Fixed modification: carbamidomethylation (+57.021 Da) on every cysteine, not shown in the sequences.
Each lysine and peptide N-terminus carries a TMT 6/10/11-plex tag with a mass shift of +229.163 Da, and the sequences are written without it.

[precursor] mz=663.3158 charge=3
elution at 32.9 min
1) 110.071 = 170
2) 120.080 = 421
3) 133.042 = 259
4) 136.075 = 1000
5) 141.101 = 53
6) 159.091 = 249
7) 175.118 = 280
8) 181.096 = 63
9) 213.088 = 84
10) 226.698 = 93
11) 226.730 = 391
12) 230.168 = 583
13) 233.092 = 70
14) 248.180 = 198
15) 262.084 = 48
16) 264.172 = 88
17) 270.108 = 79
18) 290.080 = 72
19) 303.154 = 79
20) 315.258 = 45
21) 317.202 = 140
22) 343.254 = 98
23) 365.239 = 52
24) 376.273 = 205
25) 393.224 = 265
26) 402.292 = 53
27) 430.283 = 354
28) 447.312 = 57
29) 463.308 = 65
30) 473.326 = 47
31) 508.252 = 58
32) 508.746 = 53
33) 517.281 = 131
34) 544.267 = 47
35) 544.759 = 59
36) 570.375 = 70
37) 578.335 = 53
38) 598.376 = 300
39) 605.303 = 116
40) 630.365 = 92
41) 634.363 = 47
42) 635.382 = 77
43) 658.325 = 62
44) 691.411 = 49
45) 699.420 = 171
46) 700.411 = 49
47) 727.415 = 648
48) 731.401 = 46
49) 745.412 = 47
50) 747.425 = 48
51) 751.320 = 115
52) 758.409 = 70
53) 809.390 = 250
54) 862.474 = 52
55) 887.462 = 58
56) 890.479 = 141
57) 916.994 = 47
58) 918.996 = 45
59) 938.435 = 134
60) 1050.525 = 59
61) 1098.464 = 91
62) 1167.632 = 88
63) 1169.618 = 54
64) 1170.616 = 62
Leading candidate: SLPAEYCEFGPDFAR, 0.99
Matched intensity: 63%
Backbone bonds with an ion: 11 of 14
Termini: one end was not made by the enzyme
Order taken from the database: P3-A4, F9-G10, F13-A14
Marked peaks: 120.080 (immonium F) | 133.042 (immonium C(cam)) | 136.075 (immonium Y) | 175.118 (y1) | 213.088 (int(PD)) | 230.168 (intact tag) | 262.084 (int(CE-CO)) | 270.108 (int(GPD)) | 290.080 (int(CE)) | 303.154 (y5 2+) | 317.202 (b1) | 393.224 (y3) | 402.292 (a2) | 430.283 (b2) | 508.252 (y4) | 570.375 (a4) | 598.376 (b4) | 605.303 (y5) | 699.420 (a5) | 700.411 (a5 M+1) | 727.415 (b5) | 809.390 (y7) | 862.474 (a6) | 890.479 (b6) | 938.435 (y8) | 1098.464 (y9)

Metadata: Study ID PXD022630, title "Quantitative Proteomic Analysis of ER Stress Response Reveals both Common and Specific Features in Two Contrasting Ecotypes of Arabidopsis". Source species: Arabidopsis thaliana. Protein cleavage by trypsin. The instrument was Q Exactive, and the fragmentation method was HCD.